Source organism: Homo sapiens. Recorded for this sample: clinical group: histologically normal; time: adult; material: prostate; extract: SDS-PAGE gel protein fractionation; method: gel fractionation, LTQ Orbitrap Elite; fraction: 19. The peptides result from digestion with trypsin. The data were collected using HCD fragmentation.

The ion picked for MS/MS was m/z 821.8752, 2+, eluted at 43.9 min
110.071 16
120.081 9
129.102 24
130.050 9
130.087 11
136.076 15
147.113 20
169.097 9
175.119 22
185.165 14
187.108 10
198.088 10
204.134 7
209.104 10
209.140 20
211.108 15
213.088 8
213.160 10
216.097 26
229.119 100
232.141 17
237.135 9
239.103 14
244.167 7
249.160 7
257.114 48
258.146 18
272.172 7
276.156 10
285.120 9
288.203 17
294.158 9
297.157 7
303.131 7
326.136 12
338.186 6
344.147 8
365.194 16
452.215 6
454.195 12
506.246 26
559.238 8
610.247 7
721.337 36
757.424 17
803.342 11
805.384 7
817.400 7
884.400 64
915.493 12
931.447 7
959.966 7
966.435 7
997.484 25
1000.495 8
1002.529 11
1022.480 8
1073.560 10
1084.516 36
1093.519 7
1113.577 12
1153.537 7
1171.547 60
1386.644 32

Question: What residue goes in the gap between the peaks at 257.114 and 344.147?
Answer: A difference of 87.033 is observed; it matches serine (S), residue mass 87.032.

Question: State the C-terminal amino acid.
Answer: K, that is, lysine.

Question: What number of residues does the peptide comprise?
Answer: A total of 14 residues.

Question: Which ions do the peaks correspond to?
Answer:
| m/z | ion |
|---|---|
| 147.113 | y1 +K |
| 276.156 | y2 +E |
| 506.246 | y4 +TE |
| 721.337 | y6 +SQ |
| 884.400 | y7 +Y |
| 997.484 | y8 +I |
| 1084.516 | y9 +S |
| 1171.547 | y10 +S |
| 1386.644 | y12 +SQ |
| 257.114 | b2 +(ac)-DV |
| 344.147 | b3 +S |
| 559.238 | b5 +QS |
| 129.102 | y1-H2O |
| 130.087 | y1-NH3 |
| 258.146 | y2-H2O |
| 1153.537 | y10-H2O |
| 239.103 | b2-H2O |
| 326.136 | b3-H2O |
| 454.195 | b4-H2O |
| 130.050 | a1 |
| 229.119 | a2 |
| 169.097 | int. VS-H2O |
| 187.108 | int. VS |
| 198.088 | int. SQ-H2O |
| 216.097 | int. SQ |
| 285.120 | int. SQS-H2O |
| 303.131 | int. SQS |
| 136.076 | immonium Y |

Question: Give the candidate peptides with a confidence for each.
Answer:
- (ac)-DVSQSSIYSQTEEK	confident